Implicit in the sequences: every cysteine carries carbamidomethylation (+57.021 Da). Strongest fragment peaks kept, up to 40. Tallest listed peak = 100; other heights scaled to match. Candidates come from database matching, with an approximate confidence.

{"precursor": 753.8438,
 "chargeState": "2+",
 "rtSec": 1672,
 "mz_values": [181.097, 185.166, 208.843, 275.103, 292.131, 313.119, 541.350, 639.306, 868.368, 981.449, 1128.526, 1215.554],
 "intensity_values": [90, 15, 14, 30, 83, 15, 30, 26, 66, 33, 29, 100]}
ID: YQSFINDDETFK
Confidence: 90%
Molecular formula: C68H95N15O24; Theoretical neutral mass: 1505.6674 Da; Mass error: +3.7 ppm; Measured neutral mass: 1505.673 Da
Peak annotations:
* 1215.55 = y_10
* 292.13 = b_2
* 868.37 = b_7
* 981.45 = y_8
* 275.10 = b_2-NH3
* 1128.53 = y_9
* 639.31 = b_5

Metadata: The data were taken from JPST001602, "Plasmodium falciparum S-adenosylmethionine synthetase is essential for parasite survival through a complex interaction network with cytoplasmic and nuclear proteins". Sample conditions: organism: Plasmodium falciparum; strain: NF54; extract: streptavidin pull-down of biotinylated proteins; method: nanoLC-MS/MS Orbitrap Exploris 480 DDA positive mode. Cleavage enzyme: trypsin. Tandem mass spectra were obtained by HCD.